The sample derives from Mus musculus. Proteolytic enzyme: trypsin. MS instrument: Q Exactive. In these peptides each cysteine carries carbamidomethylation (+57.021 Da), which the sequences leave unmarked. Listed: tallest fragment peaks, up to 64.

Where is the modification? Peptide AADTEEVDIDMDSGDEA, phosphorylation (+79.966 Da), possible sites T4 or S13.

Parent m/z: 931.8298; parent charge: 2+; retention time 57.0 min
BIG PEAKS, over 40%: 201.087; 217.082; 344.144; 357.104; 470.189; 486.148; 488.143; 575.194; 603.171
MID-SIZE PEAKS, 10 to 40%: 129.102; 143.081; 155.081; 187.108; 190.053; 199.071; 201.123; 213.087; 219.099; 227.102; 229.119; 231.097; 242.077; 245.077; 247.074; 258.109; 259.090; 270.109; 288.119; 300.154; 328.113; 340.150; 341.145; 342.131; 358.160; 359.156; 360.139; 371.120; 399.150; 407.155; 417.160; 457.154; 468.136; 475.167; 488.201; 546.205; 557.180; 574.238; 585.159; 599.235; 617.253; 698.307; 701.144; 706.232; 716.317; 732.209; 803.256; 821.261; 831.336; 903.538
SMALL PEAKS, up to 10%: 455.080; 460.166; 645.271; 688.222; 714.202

On the basis of b4 at 359.156, b6 at 617.253 and b7 at 716.317, the site that fits is S13, not T4. The location is S13: AADTEEVDIDMDS[Phospho]GDEA.

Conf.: very strong, 99%
Fragment annotation: 219.099 y2, 143.081 b2, 258.109 b3, 359.156 b4, 488.201 b5, 617.253 b6, 716.317 b7, 831.336 b8, 201.087 y2-18, 460.166 y5-98, 575.194 y6-98, 706.232 y7-98, 821.261 y8-98, 341.145 b4-18, 470.189 b5-18, 599.235 b6-18, 698.307 b7-18, 270.109 int ADT-18, 288.119 int ADT, 340.150 int EEV-18, 342.131 int TEE-18, 344.144 int EVD, 358.160 int EEV, 360.139 int TEE, 417.160 int ADTE, 455.080 int DS[Phospho]GD, 475.167 int DTEE